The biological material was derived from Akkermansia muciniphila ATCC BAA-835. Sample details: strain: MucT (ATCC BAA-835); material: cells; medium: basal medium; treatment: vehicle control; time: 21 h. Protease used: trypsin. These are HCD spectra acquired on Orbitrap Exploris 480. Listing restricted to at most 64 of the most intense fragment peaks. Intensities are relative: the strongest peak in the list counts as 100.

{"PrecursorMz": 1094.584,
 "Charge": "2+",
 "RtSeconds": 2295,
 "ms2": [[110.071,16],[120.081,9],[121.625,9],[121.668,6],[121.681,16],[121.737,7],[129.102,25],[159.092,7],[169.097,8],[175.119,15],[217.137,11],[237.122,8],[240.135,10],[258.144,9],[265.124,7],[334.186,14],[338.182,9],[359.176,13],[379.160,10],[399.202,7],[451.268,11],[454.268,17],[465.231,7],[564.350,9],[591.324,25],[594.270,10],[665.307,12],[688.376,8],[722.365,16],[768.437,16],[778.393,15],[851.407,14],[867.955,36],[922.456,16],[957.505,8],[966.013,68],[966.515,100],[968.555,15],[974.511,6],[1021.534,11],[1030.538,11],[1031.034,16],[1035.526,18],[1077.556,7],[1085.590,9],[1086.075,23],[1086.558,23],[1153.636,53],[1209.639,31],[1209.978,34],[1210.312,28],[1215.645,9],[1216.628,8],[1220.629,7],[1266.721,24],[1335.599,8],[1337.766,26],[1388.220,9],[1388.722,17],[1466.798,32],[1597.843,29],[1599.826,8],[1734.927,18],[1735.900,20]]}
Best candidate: KEPVHMEALGQSLGFILYR
Confidence in the match: 0.99
Next best: none found
PTMs: none
Chemical formula: C100H158N26O27S
Theoretical neutral mass: 2187.1510 Da
Share of listed intensity explained: 62%
Bond coverage: 14 of 18
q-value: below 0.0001
Species: Akkermansia muciniphila
Order not fixed by the main ion series: P3-V4, G10-Q11, S12-L13, G14-F15
Fragment annotation:
110.071,imm. H
120.081,imm. F
175.119,y1
240.135,b2-18
258.144,b2
334.186,PVH internal
338.182,y2
451.268,y3
454.268,b4
465.231,PVHM internal
564.350,y4
591.324,b5
594.270,PVHME internal
665.307,PVHMEA internal
722.365,b6
768.437,y6
851.407,b7
867.955,y15^2
957.505,y17-17^2
966.013,y17^2
966.515,y17^2 iso1
968.555,y8
1021.534,y18-18^2
1030.538,y18^2
1031.034,y18^2 iso1
1035.526,b9
1086.075,prec-17^2
1153.636,y10
1266.721,y11
1337.766,y12
1466.798,y13
1597.843,y14